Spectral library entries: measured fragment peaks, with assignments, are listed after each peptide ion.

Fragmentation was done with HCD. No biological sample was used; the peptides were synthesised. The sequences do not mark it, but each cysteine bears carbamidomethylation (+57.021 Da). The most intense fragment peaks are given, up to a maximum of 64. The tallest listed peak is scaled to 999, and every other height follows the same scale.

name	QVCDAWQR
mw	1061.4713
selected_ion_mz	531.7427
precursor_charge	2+
m/e,norm. int.,assignment
133.043,46,Imm-C(cam)
175.119,60,y1
182.129,11,
183.113,51,
200.139,91,a2
210.124,22,b2-H2O
211.108,28,b2-NH3
228.134,69,b2
276.064,29,int CD
303.177,75,y2
347.102,20,int CDA
371.138,62,b3-NH3
395.157,21,
409.174,18,y6-H2O(2+)
409.666,17,y6-NH3(2+)
418.179,155,y6(2+)
472.231,11,y3-NH3
485.180,14,b4-H2O
486.165,94,b4-NH3
489.257,122,y3
514.224,25,
522.737,999,parent-H2O(2+)
523.731,12,
557.202,58,b5-NH3
560.294,94,y4
675.321,157,y5
743.281,16,b6-NH3
835.351,256,y6
934.418,14,y7
Estimated confidence: very high

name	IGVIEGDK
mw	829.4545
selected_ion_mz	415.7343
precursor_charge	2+
m/e,norm. int.,assignment
129.102,13,y1-H2O
143.118,34,a2
147.113,16,y1
171.113,157,b2
185.165,21,int VI-CO
213.160,14,int VI
225.160,32,
243.134,11,int IE
262.140,11,y2
270.181,86,b3
319.161,86,y3
330.682,38,y6(2+)
355.270,14,
399.223,13,int GVIE
430.193,28,y4-H2O
448.204,143,y4
561.288,331,y5
571.273,11,
660.356,247,y6
717.377,999,y7
Estimated confidence: very high

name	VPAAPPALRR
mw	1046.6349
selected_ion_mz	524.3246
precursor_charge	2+
m/e,norm. int.,assignment
101.070,53,
102.055,54,
110.071,120,
112.086,107,Imm-R-NH3
115.086,60,
120.081,341,
129.102,925,
130.086,241,
136.076,202,
141.101,117,int PA-CO
147.113,349,
157.133,73,
169.097,228,int PA
169.134,165,a2
175.119,547,y1
197.128,205,b2
199.107,65,
205.096,71,
221.128,490,
222.125,91,
223.106,63,
240.134,353,int PAA
248.160,57,
249.123,207,
250.154,54,b3-H2O
267.145,169,
268.166,188,b3
306.699,86,y5(2+)
308.127,56,
311.208,107,a4
339.202,92,b4
346.714,131,y6-NH3(2+)
348.201,100,
355.227,566,y6(2+)
356.713,171,
390.748,186,y7(2+)
400.232,201,
466.272,59,y9-NH3(2+)
473.765,83,
474.790,999,y9(2+)
502.275,70,
515.279,87,
535.334,152,int PPALR
553.343,94,
566.322,53,
595.371,93,y5-NH3
598.338,54,
612.399,155,y5
653.361,72,
667.420,55,
692.422,240,y6-NH3
693.415,55,
695.401,154,
709.444,379,y6
712.422,137,
780.480,103,y7
782.426,184,
783.441,59,
799.455,106,
800.430,67,
834.490,113,y8-NH3
851.527,137,y8
862.451,54,
947.510,53,
Estimated confidence: very high

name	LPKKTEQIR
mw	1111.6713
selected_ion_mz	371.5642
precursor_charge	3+
m/e,norm. int.,assignment
115.086,14,
129.102,927,
158.093,20,y1-NH3
175.119,183,y1
183.149,38,a2
209.129,14,
211.145,30,b2
222.160,18,
226.155,280,int PK
231.097,11,int TE
240.168,22,
257.197,80,int KK
271.176,14,y2-NH3
278.676,11,
283.668,14,
288.203,108,y2
301.187,11,
322.190,17,
327.866,45,
328.196,86,
333.870,581,y8(3+)
354.250,49,int PKK
356.705,13,
359.155,26,int TEQ
378.723,33,y6-H2O(2+)
379.215,72,y6-NH3(2+)
381.225,13,
387.727,202,y6(2+)
399.237,51,y3-NH3
416.261,192,y3
434.255,25,
442.769,78,y7-H2O(2+)
443.263,155,y7-NH3(2+)
448.253,17,
451.774,554,y7(2+)
455.295,18,int PKKT
472.243,13,int TEQI
482.785,15,
487.281,12,
491.295,66,y8-H2O(2+)
500.301,520,y8(2+)
527.293,27,y4-H2O
545.304,187,y4
584.339,21,int PKKTE
600.334,15,
602.325,30,
628.342,63,y5-H2O
629.331,41,y5-NH3
646.351,830,y5
656.333,13,
712.402,21,int PKKTEQ
714.408,10,
728.424,13,
729.444,10,
730.420,20,
740.401,13,
756.431,61,y6-H2O
757.424,78,y6-NH3
774.447,999,y6
784.430,16,
825.487,15,b7
883.503,20,
902.542,161,y7
913.515,12,
Estimated confidence: very high

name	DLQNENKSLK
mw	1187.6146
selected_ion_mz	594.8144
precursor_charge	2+
m/e,norm. int.,assignment
129.102,141,y1-H2O
130.087,116,y1-NH3
131.118,15,
141.103,26,
147.113,173,y1
156.102,19,
173.129,15,
183.113,56,
184.097,16,
201.123,999,a2
225.098,15,
226.083,41,int NE-H2O
226.119,30,
229.118,155,b2
242.151,25,int LQ
243.109,33,int QN
243.146,45,int NK
244.093,52,int NE
246.145,39,
260.197,53,y2
329.219,17,y3-H2O
337.151,29,
339.166,14,b3-H2O
347.229,126,y3
355.125,17,
357.176,39,b3
358.136,20,int NEN
462.749,16,
463.242,42,
463.737,42,
469.215,23,
471.754,102,y8-H2O(2+)
472.249,167,y8-NH3(2+)
475.324,49,y4
480.760,33,y8(2+)
486.234,18,int NENK
519.784,18,
537.314,21,
538.224,15,
542.294,15,
542.791,16,
555.242,15,
573.261,28,
580.238,20,
586.305,14,parent-NH3(2+)
589.368,73,y5
597.266,15,
600.262,17,b5
648.276,16,
666.285,21,
684.294,31,
686.349,19,
700.400,21,y6-H2O
718.411,54,y6
779.371,16,
797.392,22,
814.424,20,
815.426,50,y7-NH3
832.454,153,y7
926.463,29,
929.434,18,b8
942.502,23,y8-H2O
943.488,91,y8-NH3
960.513,46,y8
Estimated confidence: very high

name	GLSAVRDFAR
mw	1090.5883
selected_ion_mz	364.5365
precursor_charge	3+
m/e,norm. int.,assignment
112.087,40,Imm-R-NH3
115.087,33,
116.071,29,
120.081,74,Imm-F
129.102,256,
130.086,19,
131.082,148,int SA-CO
136.075,16,
143.118,808,a2
147.113,21,
157.108,15,y1-H2O
158.092,64,y1-NH3
159.076,89,int SA
171.113,100,b2
175.119,258,y1
197.128,22,
213.123,16,
226.155,25,
229.130,30,y2-NH3
240.134,18,b3-H2O
246.156,30,y2
258.144,26,b3
288.202,17,
324.675,41,
329.715,15,
332.679,34,y5(2+)
373.701,38,y6-NH3(2+)
378.242,101,
382.213,97,y6(2+)
393.225,203,y3
409.219,19,y7-NH3(2+)
414.248,30,int SAVR
417.246,24,
417.732,127,y7(2+)
425.214,16,
426.768,129,
432.256,19,
446.244,27,
452.244,34,y8-H2O(2+)
452.738,63,y8-NH3(2+)
457.288,32,
461.248,999,y8(2+)
466.239,90,
491.228,21,y4-NH3
494.752,18,
508.251,120,y4
529.272,137,
530.263,16,
530.330,44,
589.307,19,
604.320,25,
647.325,154,y5-NH3
648.337,79,
658.425,47,
660.347,16,
676.340,59,
703.387,29,
719.382,75,
746.395,117,y6-NH3
747.386,127,
755.478,124,
764.407,19,
765.392,44,
817.430,26,y7-NH3
Estimated confidence: very high